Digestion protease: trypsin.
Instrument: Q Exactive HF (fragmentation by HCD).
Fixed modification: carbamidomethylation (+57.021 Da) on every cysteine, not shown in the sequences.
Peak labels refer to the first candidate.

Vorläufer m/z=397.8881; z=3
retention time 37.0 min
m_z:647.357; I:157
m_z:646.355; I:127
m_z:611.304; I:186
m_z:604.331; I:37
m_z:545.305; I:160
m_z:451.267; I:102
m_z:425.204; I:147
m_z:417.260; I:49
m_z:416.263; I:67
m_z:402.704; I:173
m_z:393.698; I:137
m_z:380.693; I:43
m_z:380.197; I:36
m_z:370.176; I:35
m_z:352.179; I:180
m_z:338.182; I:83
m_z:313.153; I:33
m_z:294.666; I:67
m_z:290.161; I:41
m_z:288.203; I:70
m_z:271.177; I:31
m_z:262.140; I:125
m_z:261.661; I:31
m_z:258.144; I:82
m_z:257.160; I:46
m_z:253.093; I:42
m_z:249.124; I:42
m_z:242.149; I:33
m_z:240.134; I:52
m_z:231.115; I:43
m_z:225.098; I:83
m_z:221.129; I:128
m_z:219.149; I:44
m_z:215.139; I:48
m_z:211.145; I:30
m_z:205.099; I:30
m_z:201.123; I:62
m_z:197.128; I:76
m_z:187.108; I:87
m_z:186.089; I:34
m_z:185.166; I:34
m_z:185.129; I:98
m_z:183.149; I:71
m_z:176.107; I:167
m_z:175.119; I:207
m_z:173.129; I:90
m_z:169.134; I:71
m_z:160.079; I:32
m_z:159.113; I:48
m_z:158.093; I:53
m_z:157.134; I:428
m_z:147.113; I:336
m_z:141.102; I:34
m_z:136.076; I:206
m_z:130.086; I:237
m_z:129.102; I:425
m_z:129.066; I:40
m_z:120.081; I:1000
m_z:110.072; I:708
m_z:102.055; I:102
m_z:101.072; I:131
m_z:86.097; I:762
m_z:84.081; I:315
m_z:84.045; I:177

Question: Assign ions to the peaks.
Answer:
| m/z | ion |
|---|---|
| 84.045 | imm(Q-NH3) |
| 84.081 | imm(K-NH3) |
| 86.097 | imm(L/I) |
| 101.072 | imm(Q) |
| 110.072 | imm(H) |
| 129.102 | y1-H2O |
| 130.086 | y1-NH3 |
| 147.113 | y1 |
| 225.098 | b2 |
| 257.160 | y2-H2O |
| 258.144 | y2-NH3 |
| 294.666 | b5^2 |
| 338.182 | b3 |
| 352.179 | b6^2 |
| 393.698 | b7-H2O^2 |
| 402.704 | b7^2 |
| 451.267 | b4 |
| 604.331 | y5 |

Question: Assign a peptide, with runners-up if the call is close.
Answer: HSLLHDTLQK (99%)

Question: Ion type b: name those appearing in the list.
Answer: b2, b3, b4, b5, b6 and b7.

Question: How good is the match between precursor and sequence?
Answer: Compared with the calculated m/z (397.8875), the error amounts to +1.4 ppm.

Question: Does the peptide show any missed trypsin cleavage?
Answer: Zero.

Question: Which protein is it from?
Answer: Dauer abnormal formation protein 25 (daf-25, Q9N3Q8, Caenorhabditis elegans), residues 279 to 288.